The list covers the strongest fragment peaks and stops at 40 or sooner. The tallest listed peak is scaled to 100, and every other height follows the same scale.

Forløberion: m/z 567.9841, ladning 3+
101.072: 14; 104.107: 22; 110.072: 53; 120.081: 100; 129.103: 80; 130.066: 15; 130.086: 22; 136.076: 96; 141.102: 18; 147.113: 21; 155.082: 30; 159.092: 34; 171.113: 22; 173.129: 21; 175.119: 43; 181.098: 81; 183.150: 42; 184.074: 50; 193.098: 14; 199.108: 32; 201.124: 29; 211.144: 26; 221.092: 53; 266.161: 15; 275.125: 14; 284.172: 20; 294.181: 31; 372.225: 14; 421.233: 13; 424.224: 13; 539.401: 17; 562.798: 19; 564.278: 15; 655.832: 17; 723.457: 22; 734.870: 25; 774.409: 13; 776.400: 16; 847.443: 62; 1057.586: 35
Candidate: YGLPTLPLPSELHHK (probable)
Modifications: none | Elemental formula: C80H124N20O21 | Mass error: +3.2 ppm | Intensity explained: 40% | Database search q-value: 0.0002
Marked peaks: 147.113 is y1; 284.172 is y2; 421.233 is y3; 847.443 is y7; 424.224 is y7^2+; 1057.586 is y9; 221.092 is b2; 129.103 is y1-18; 130.086 is y1-17; 266.161 is y2-18; 193.098 is a2; 564.278 is int(PSELH); 110.072 is imm H; 136.076 is imm Y

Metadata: In terms of species, the sample is from Neurospora crassa. Sample details: strain: FGSC 2489; genotype: wild type; medium: Vogel's salts, pre-grown on 2% sucrose; treatment: D-galacturonic acid + L-rhamnose; dose: 1 mM each; time: 2 minute. The digest was prepared with trypsin. The measurements were made on Q Exactive.